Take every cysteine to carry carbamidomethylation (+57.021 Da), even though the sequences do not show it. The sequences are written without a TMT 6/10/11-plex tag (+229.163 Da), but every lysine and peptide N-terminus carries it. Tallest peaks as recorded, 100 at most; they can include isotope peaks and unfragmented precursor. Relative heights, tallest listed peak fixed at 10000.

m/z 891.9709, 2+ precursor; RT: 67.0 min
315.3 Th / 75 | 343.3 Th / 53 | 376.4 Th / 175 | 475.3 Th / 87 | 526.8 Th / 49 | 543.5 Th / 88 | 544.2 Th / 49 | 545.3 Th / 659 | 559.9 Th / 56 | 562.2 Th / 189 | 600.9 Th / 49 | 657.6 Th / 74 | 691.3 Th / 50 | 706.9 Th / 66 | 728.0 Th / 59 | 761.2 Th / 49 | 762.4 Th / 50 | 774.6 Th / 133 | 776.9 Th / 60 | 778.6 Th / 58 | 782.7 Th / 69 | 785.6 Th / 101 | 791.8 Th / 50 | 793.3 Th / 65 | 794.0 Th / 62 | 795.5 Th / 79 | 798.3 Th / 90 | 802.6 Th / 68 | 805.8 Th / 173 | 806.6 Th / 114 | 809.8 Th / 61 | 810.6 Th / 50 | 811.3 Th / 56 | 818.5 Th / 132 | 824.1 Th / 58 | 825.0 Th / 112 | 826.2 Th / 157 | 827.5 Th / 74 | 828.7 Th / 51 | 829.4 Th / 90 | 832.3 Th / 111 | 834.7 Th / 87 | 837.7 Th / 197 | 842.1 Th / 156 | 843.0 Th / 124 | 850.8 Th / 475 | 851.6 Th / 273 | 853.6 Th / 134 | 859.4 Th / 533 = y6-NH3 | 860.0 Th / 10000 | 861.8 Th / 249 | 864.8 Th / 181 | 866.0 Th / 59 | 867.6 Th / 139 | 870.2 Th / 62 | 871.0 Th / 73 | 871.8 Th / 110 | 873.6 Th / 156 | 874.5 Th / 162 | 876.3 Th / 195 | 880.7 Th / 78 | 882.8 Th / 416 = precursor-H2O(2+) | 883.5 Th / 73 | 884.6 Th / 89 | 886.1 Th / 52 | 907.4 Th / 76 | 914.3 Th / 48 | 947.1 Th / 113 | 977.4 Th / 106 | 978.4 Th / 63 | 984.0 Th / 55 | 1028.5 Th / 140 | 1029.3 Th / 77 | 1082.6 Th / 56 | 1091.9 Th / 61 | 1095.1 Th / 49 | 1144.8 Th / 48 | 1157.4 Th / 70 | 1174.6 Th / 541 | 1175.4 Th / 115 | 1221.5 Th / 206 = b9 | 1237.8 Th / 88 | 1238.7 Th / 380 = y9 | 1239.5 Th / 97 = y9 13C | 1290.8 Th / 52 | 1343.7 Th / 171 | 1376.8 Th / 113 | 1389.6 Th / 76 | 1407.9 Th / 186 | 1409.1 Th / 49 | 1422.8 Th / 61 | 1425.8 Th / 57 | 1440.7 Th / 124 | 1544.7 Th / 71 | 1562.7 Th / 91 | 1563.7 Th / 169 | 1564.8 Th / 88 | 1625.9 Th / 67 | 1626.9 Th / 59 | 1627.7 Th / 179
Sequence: LSDM[+15.9949]NTANESVK
Reliability: very likely
Mods: oxidation on M4 | Formula: C68[13C]8H129N17[15N]2O27S | Precursor mass error: +2.1 ppm | Intensity explained: 7% | Bonds covered: 2 of 11 | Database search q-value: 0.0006 | Protein match: Alpha-actinin A (PAPYR_10900, A0ABQ8U4V7) | Protein's organism: Paratrimastix pyriformis

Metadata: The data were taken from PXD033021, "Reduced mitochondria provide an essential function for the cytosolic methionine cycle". The sample was sourced from Paratrimastix pyriformis. Sample details: material: cells; tmt channels: differential centrifugation subcellular fractions (LOPIT). Digested with trypsin. The mass spectrometer used was Orbitrap Fusion, with CID as the fragmentation method. Low-resolution MS/MS; allow 0.5 m/z on fragment masses.